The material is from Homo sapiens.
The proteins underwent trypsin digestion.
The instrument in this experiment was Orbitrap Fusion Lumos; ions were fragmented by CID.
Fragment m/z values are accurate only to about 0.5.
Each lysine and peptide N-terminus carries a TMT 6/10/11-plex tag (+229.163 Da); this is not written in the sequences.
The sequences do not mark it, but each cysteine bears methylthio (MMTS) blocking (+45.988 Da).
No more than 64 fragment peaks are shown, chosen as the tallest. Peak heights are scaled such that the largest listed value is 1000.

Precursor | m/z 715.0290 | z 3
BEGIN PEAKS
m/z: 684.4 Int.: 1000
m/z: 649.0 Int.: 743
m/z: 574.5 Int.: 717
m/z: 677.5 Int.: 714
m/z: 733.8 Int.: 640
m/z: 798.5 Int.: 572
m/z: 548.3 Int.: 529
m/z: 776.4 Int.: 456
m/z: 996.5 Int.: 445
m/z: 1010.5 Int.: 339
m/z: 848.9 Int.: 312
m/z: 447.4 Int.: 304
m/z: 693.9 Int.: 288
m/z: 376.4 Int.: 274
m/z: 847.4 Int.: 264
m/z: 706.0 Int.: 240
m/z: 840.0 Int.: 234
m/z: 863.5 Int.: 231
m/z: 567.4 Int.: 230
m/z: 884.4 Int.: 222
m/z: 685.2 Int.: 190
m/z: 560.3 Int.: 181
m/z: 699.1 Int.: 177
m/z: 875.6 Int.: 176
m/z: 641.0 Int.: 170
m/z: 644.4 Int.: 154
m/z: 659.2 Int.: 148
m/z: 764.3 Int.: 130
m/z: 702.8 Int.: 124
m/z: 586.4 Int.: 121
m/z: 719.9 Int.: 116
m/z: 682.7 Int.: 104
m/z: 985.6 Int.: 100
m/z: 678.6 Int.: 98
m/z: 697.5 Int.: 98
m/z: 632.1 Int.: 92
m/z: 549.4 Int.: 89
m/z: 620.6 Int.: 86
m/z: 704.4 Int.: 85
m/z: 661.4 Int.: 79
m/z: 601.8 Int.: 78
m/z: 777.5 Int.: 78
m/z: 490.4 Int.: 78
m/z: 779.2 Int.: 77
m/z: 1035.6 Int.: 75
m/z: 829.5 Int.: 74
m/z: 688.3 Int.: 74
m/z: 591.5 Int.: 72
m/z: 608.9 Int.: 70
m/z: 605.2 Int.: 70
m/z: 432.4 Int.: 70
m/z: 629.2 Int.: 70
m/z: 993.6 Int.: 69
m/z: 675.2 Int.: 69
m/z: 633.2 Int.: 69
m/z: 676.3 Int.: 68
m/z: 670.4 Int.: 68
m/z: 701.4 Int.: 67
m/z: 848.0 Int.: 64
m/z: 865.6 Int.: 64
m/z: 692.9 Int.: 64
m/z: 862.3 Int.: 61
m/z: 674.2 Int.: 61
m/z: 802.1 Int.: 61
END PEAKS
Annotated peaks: b10++ (684.4), b9++ (649.0), b8++ (574.5), y4 (677.5), b11++ (733.8), b12++ (798.5), y3 (548.3), y5 (776.4), y7 (996.5), b7 (1010.5), b13++ (848.9), y2 (447.4), y1 (376.4), y6 (847.4), b13-H2O++ (840.0), b6 (863.5), y8++ (567.4), b14++ (884.4), b14-H2O++ (875.6), y9++ (641.0), b5 (764.3), y4 iso1 (678.6), y3 iso1 (549.4), y5 iso1 (777.5), y6-H2O (829.5)
Candidates, best first:
#1 GEYQGVFHCAVETAK	0.99
Mass error: +0.4 ppm
Matched intensity: 70%
Backbone bonds with an ion: 10 of 14
Taxon: Homo sapiens
Measured neutral mass: 2142.065 Da
Residues whose order the peaks leave open: G1-G5